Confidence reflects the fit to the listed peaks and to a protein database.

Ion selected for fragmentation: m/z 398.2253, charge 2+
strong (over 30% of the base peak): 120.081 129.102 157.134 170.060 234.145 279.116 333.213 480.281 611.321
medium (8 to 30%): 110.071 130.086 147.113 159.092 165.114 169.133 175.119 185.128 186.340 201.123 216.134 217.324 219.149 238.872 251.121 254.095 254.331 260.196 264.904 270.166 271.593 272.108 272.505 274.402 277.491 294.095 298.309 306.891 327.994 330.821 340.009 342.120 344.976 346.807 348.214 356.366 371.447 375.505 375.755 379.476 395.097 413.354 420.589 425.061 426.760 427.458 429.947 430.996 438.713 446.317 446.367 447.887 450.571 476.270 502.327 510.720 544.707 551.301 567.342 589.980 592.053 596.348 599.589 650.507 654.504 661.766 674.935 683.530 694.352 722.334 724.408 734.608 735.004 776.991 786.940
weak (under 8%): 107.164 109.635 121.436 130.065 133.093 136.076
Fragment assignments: y1+ +K at 147.113; y2+ +S at 234.145; y3+ +V at 333.213; y4+ +F at 480.281; y5+ +M at 611.321; y6+ +L at 724.408; b2+ +AL at 185.128; y1-H2O+ at 129.102; y1-NH3+ at 130.086; y2-H2O+ at 216.134; a2+ at 157.134; Imm-F at 120.081
Peptide: ALMFVSK
Est. probability: 99%
Molecular formula: C37H62N8O9S | Monoisotopic mass: 794.4360 Da | Mass error: +0.0 ppm | From protein: methionine--tRNA ligase (CHLRE_02g087950v5, A0A2K3E124) | Residues: 593-599 | Protein's organism: Chlamydomonas reinhardtii | Observed mass: 794.436 Da | Residues whose order the peaks leave open: none

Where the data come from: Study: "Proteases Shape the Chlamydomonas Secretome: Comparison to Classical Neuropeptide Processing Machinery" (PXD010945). The sample was prepared from Chlamydomonas reinhardtii. Experimental condition: material: soluble secretome of mating gametes; extract: SDS-PAGE gel slice, tryptic digest. The proteins had been digested by trypsin. Acquired on Orbitrap Fusion.